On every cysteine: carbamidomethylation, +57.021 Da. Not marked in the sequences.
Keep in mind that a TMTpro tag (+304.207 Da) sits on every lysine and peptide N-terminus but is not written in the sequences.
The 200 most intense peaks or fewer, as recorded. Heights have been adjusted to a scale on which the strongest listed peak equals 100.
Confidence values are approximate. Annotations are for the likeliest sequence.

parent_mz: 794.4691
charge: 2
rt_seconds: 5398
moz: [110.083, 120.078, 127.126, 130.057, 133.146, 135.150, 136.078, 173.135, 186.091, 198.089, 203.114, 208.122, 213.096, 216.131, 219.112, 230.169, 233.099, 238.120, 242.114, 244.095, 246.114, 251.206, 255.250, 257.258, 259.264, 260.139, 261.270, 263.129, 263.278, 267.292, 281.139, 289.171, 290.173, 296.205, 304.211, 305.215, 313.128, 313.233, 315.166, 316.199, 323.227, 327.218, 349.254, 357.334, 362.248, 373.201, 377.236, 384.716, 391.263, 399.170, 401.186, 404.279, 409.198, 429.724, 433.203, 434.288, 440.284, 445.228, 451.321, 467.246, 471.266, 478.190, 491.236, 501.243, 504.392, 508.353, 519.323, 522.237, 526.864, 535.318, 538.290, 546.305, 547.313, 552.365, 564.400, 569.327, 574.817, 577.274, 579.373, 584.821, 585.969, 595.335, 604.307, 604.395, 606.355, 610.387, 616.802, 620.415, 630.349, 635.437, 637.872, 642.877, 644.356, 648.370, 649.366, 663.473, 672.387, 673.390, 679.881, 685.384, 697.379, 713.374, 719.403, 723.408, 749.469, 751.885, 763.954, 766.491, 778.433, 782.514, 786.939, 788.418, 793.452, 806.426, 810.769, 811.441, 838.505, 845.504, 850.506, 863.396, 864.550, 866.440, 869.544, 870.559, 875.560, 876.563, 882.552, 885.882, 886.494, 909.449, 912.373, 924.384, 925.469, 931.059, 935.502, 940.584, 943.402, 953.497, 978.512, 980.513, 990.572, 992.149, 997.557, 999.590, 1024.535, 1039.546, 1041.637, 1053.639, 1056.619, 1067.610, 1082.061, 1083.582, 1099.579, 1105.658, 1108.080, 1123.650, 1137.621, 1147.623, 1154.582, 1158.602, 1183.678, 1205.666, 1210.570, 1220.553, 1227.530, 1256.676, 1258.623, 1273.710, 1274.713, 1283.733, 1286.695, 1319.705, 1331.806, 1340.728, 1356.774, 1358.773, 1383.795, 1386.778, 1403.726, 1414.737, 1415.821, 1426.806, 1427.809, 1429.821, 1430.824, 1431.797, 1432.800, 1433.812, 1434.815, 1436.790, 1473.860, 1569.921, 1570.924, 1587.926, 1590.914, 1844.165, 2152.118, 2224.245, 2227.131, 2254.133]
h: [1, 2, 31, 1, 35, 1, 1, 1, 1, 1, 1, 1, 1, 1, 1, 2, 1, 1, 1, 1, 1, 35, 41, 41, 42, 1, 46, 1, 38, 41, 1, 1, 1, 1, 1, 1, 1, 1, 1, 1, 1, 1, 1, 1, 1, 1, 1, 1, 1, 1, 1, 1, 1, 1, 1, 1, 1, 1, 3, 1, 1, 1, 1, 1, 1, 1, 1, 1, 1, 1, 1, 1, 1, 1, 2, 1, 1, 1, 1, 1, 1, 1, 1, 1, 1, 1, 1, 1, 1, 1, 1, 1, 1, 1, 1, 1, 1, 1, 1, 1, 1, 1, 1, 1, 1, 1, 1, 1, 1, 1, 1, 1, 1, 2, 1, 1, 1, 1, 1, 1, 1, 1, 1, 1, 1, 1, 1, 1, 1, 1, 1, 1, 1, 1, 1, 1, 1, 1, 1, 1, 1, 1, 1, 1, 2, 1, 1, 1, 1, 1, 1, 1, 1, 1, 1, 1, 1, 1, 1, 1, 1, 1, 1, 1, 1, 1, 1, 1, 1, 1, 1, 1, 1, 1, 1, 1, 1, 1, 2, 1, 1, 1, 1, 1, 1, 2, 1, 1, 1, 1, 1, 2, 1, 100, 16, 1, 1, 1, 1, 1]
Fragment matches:
451.32,y(1)
564.40,y(2)
635.44,y(3)
782.51,y(4)
869.54,y(5)
940.58,y(6)
1041.64,y(7)
547.31,b(3)
648.37,b(4)
719.40,b(5)
806.43,b(6)
953.50,b(7)
1024.54,b(8)
1137.62,b(9)
434.29,y(1)-NH3
630.35,b(4)-H2O
788.42,b(6)-H2O
935.50,b(7)-H2O
391.26,a(2)
519.32,a(3)
778.43,a(6)
1587.93,precursor
120.08,immonium F
305.22,intact tag
127.13,reporter ion
133.15,reporter ion
135.15,reporter ion
Interpretation: GGQTASFALK (confidence 90%)
Modifications: only the fixed ones; Chemical formula: C59[13C]14H120N14[15N]4O20; Calculated monoisotopic mass: 1586.9277 Da; Precursor mass error: -2.6 ppm; Matched intensity: 34%; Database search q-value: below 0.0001; Precursor neutral mass: 1586.924 Da; Stretches of unproven order: G1-Q3

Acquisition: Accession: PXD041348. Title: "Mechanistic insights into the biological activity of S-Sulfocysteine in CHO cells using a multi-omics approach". In terms of species, the sample is from Cricetulus griseus. The digest was prepared with trypsin. Acquisition was done on timsTOF Pro.